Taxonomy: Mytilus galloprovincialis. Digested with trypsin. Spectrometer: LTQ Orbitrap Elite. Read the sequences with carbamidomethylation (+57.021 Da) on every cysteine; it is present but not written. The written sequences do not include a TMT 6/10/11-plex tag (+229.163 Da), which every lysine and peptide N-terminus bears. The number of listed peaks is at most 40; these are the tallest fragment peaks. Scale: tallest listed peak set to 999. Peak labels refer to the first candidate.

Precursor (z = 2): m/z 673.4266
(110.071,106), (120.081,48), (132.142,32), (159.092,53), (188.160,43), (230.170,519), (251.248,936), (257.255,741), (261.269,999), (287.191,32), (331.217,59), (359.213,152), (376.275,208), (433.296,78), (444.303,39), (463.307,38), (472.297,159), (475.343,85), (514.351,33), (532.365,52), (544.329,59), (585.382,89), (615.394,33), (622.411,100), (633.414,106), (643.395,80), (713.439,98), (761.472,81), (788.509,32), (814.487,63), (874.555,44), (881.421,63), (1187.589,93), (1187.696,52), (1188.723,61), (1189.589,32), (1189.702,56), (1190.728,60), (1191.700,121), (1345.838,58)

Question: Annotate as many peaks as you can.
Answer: 230.17 -> cleaved tag; 331.22 -> a(1); 359.21 -> b(1); 376.28 -> y(1); 433.30 -> y(2); 444.30 -> a(2); 472.30 -> b(2); 514.35 -> y(3)-H2O; 532.37 -> y(3); 585.38 -> b(3); 633.41 -> y(4); 713.44 -> b(4); 761.47 -> y(5); 814.49 -> b(5); 874.56 -> y(6); 1345.84 -> precursor

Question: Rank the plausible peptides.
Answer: ELIQTVGK
Certainty: high, 99%

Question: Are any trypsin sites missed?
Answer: Missed sites: 0.

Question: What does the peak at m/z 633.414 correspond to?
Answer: The signal at m/z 633.414 is annotated y(4): the last 4 residues (TVGK), charge 1+.